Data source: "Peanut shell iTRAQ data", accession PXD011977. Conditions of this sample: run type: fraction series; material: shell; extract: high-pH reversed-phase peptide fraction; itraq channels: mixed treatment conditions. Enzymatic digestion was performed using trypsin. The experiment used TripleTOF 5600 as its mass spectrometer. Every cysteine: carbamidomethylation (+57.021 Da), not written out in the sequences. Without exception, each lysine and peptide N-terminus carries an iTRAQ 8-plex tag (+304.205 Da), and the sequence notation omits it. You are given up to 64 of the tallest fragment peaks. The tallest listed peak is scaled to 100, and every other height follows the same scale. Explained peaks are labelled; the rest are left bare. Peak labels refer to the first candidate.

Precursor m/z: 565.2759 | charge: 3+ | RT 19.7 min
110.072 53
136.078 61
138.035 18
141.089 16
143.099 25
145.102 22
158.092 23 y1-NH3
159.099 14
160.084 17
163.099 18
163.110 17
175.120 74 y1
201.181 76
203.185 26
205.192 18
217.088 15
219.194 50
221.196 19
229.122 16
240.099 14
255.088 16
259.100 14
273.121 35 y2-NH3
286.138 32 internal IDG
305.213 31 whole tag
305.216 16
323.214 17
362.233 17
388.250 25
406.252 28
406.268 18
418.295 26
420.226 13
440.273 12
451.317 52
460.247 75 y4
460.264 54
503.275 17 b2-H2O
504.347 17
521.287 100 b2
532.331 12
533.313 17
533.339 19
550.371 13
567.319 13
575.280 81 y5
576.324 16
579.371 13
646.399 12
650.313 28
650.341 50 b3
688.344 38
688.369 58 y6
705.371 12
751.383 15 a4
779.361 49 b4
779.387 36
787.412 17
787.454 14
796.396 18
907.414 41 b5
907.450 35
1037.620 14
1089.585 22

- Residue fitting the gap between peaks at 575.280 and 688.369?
  Spacing 113.089 -> leucine or isoleucine (L/I), residue mass 113.084.

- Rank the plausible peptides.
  {"TDEEQVIDGLDR": "almost certain, 99%"}

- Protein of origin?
  peptidylprolyl isomerase (Ahy_A04g019835, A0A445DGU8), residues 320 to 331.

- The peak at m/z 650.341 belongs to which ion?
  The identity of the m/z 650.341 peak is b3: the first 3 residues (TDE), charge 1+.

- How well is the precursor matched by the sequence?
  The expected m/z is 565.2897, making the error -24.4 ppm.

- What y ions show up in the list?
  y1, y4, y5 and y6.